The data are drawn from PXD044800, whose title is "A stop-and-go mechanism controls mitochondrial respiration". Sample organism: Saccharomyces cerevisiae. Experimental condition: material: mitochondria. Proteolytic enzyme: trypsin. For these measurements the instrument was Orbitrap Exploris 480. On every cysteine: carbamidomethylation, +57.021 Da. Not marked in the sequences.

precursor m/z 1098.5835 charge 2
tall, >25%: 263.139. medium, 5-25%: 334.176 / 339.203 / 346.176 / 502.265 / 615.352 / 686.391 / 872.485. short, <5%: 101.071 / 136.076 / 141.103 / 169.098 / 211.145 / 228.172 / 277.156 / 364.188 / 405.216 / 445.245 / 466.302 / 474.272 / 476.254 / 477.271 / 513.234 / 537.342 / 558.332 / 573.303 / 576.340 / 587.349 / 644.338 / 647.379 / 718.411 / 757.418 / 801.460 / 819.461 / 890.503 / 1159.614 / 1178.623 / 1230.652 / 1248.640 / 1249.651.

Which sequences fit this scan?
YSIIVAATASEAAPLQYLAPF (99%)

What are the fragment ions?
{"263.139": "y2", "339.203": "internal PLQ", "334.176": "y3", "686.391": "internal PLQYLA", "502.265": "internal PLQY", "346.176": "b3-H2O", "872.485": "b9-H2O", "615.352": "internal PLQYL", "801.460": "b8-H2O", "477.271": "b4", "647.379": "b6", "136.076": "Imm-Y", "211.145": "internal PL", "364.188": "b3", "576.340": "b5", "169.098": "internal AP", "718.411": "b7", "819.461": "b8", "1230.652": "b13-H2O", "445.245": "internal YLAP", "1249.651": "b13 13C", "890.503": "b9", "1159.614": "b12-H2O", "141.103": "internal AP-CO", "1248.640": "b13", "277.156": "internal YL", "101.071": "Imm-Q", "558.332": "b5-H2O", "405.216": "internal LQY"}